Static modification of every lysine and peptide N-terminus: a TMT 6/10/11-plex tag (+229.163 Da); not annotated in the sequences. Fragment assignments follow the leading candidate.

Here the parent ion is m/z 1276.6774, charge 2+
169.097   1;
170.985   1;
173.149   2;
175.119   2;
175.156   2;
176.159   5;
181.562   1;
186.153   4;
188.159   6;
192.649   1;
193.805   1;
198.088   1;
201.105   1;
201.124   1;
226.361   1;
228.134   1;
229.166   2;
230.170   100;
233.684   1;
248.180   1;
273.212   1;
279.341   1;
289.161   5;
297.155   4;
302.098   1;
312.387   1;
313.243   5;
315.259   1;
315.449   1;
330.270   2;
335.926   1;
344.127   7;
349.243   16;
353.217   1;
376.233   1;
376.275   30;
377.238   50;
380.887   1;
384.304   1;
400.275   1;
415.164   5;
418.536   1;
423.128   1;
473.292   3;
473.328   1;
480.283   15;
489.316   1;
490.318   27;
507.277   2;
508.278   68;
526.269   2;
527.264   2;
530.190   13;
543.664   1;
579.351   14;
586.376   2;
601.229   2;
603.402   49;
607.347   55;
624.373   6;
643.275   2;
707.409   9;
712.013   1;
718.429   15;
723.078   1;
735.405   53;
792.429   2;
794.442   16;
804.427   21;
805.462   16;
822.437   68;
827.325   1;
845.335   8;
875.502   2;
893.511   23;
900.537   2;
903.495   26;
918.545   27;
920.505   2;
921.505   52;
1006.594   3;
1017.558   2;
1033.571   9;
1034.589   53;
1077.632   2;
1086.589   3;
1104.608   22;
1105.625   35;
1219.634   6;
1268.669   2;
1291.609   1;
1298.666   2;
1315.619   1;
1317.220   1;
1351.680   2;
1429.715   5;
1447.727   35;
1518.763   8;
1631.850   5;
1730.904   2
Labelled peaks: 230.170 is cleaved tag; 508.278 is b2; 822.437 is b5; 607.347 is b3; 1034.589 is b7; 735.405 is b4; 921.505 is b6; 377.238 is b1; 603.402 is y3; 1447.727 is y11; 1105.625 is b8; 376.275 is y1; 918.545 is y6; 490.318 is y2; 903.495 is b6-H2O; 893.511 is a6; 1104.608 is y8; 804.427 is b5-H2O; 805.462 is y5; 349.243 is a1; 794.442 is a5; 480.283 is a2; 718.429 is y4; 579.351 is a3; 530.190 is internal PMDAD; 1033.571 is y7; 707.409 is a4; 1518.763 is y12; 344.127 is internal PMD; 1219.634 is y9; 1631.850 is y13; 1429.715 is y11-H2O; 415.164 is internal APMD; 473.292 is y2-NH3; 1006.594 is a7; 1086.589 is y8-H2O; 1017.558 is b7-NH3; 586.376 is y3-NH3; 900.537 is y6-H2O; 643.275 is internal PMDADL; 1730.904 is y14; 1077.632 is a8; 302.098 is internal DAD; 169.097 is internal AP; 201.124 is internal LS; 228.134 is internal VQ
Candidate: FMVQSVLAPMDADLSDLNK (99%)
Mods: only the fixed ones; Formula: C107[13C]8H188N24[15N]2O34S2; Error: -1.1 ppm; Explained intensity: 90%; Bond coverage: 17 of 18; Measured neutral mass: 2551.340 Da

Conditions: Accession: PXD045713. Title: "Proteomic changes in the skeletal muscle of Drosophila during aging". organism=Drosophila melanogaster. Recorded for this sample: run type: fraction series; strain: w1118; material: thorax (skeletal muscle), male; mixed conditions: age 1 week and 8 weeks; fraction: 11. Enzyme: trypsin. Mass spectrometer: Orbitrap Fusion. Fragmentation method: HCD.